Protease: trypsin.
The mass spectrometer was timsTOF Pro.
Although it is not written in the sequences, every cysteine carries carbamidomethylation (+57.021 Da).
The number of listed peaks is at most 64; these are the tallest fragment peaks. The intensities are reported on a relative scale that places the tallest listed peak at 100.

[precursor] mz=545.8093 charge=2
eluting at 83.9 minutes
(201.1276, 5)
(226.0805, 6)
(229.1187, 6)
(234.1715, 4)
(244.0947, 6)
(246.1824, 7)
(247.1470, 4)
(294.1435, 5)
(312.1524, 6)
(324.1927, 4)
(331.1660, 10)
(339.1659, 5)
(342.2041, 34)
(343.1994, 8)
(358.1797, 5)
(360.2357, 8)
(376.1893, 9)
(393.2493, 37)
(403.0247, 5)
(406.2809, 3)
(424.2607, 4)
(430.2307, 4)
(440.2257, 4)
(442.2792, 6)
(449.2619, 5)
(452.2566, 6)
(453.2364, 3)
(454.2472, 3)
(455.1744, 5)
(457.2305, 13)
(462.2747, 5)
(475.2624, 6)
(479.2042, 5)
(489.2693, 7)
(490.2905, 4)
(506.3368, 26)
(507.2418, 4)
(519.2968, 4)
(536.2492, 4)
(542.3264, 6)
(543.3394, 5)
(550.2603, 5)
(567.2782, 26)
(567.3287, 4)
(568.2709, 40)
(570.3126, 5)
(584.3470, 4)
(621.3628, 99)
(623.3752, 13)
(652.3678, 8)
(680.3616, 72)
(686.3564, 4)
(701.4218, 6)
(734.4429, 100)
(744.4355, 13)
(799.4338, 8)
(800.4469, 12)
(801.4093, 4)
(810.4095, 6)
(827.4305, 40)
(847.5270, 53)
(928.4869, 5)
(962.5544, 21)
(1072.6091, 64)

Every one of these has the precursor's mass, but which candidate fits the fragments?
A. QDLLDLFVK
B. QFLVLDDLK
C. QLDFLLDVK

Select A (QDLLDLFVK).

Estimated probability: 0.99
Explained peaks:
- 226.0805: b2-H2O+
- 229.1187: internal DL
- 244.0947: b2+
- 246.1824: y2+
- 339.1659: b3-H2O+
- 342.2041: internal DLL
- 376.1893: internal DLF
- 393.2493: y3+
- 424.2607: y7++
- 452.2566: b4-H2O+
- 453.2364: b4-NH3+
- 457.2305: internal DLLD
- 489.2693: internal LDLF
- 506.3368: y4+
- 567.2782: b5-H2O+
- 568.2709: b5-NH3+
- 621.3628: y5+
- 680.3616: b6-H2O+
- 734.4429: y6+
- 827.4305: b7-H2O+
- 847.5270: y7+
- 962.5544: y8+